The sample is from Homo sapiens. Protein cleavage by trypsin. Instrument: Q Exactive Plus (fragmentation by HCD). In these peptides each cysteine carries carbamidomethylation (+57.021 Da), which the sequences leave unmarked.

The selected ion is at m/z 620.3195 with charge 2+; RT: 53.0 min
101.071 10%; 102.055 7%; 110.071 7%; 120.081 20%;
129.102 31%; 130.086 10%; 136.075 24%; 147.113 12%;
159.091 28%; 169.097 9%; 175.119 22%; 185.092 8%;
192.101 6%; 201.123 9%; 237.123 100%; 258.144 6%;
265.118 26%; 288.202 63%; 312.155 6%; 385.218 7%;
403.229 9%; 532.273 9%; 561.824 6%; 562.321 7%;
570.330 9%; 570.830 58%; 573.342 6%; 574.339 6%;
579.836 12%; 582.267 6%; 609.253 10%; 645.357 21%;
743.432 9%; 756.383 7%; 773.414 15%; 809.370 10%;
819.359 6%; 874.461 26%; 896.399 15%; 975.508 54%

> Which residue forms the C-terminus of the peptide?
Arginine, written R.

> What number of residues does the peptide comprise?
It has 10 residues.

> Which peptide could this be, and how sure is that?
1. TYTTQLEDLR	fairly high

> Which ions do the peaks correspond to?
101.071	Imm-Q
102.055	Imm-E
136.075	Imm-Y
175.119	y1
237.123	a2
265.118	b2
288.202	y2
385.218	y3-H2O
403.229	y3
532.273	y4
645.357	y5
756.383	y6-NH3
773.414	y6
874.461	y7
975.508	y8

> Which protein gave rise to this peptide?
Nesprin-2 (SYNE2, Q8WXH0), residues 4500 to 4509.